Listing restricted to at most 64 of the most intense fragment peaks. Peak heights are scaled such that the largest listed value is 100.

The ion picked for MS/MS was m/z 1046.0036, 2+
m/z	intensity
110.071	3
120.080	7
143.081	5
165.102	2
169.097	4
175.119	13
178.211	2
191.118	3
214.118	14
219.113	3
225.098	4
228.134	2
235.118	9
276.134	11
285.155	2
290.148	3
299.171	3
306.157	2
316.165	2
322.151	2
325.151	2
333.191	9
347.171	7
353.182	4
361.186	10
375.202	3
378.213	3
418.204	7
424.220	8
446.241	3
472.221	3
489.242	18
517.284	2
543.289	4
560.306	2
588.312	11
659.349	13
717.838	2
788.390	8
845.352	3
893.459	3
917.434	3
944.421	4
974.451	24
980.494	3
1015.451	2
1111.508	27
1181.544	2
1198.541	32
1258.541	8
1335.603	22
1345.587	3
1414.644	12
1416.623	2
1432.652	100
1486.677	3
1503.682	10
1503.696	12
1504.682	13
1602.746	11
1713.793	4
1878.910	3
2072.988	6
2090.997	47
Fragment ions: 175.119 y1 +R; 290.148 y2 +D; 418.204 y3 +Q; 788.390 y7; 917.434 y8 +E; 974.451 y9 +G; 1111.508 y10 +H; 1198.541 y11 +S; 1335.603 y12 +H; 143.081 b2 +AA; 214.118 b3 +A; 361.186 b4 +F; 489.242 b5 +Q; 588.312 b6 +V; 659.349 b7 +A; 893.459 b9 +PH; 980.494 b10 +S; 1432.652 b14; 1503.696 b15 +A; 1602.746 b16 +V; 1713.793 y16-17; 472.221 b5-17; 1414.644 b14-18; 1486.677 b15-17; 333.191 a4; 2090.997 precursor; 169.097 int(AP); 191.118 int(AF-28); 219.113 int(AF); 225.098 int(HS); 228.134 int(QV); 235.118 int(PH); 276.134 int(FQ); 299.171 int(QVA); 306.157 int(APH); 322.151 int(PHS); 347.171 int(AFQ); 375.202 int(FQV); 446.241 int(AFQV); 110.071 immonium H; 120.080 immonium F
Candidate peptides: {"AAAFQVAPHSHGEEAVAQDR": "near certain, 99%"}
Mods: none
Chemical formula: C89H135N29O30
Calculated monoisotopic mass: 2089.9930 Da
Share of listed intensity explained: 84%
Backbone bonds with an ion: 18 of 19

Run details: Proteolysis: trypsin. Data were collected on Orbitrap Fusion Lumos.